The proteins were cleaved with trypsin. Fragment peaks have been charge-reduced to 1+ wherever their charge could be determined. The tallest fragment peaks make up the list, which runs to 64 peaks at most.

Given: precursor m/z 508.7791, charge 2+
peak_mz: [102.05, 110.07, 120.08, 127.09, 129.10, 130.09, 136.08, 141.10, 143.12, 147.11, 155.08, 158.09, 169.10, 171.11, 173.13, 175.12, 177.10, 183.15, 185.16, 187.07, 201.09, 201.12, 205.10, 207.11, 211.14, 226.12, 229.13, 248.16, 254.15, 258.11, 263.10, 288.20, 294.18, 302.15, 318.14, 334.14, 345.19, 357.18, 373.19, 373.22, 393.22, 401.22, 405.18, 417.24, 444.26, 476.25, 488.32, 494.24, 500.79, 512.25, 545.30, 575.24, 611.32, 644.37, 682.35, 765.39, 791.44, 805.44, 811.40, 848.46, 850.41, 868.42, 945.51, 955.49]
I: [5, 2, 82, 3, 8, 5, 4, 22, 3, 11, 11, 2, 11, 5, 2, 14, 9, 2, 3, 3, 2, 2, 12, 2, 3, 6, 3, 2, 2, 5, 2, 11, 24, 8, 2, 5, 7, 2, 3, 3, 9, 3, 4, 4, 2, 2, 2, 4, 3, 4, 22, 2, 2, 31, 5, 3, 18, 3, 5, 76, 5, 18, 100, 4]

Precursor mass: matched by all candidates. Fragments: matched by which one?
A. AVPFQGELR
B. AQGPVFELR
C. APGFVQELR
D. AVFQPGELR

Candidate C: APGFVQELR. Matches among the b and y ions: 5 for A, 4 for B, 11 for C and 5 for D.

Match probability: 0.99
Peak identities: 945.51 y8 | 120.08 immonium F | 848.46 y7 | 644.37 y5 | 545.30 y4 | 141.10 a2 | 791.44 y6 | 175.12 y1 | 205.10 GF internal | 169.10 b2 | 155.08 PG internal | 288.20 y2 | 177.10 GF-CO internal | 302.15 PGF internal | 345.19 a4 | 226.12 b3 | 258.11 QE internal | 102.05 immonium E | 417.24 y3 | 373.19 b4 | 401.22 PGFV internal | 127.09 PG-CO internal | 357.18 VQE internal | 158.09 y1-NH3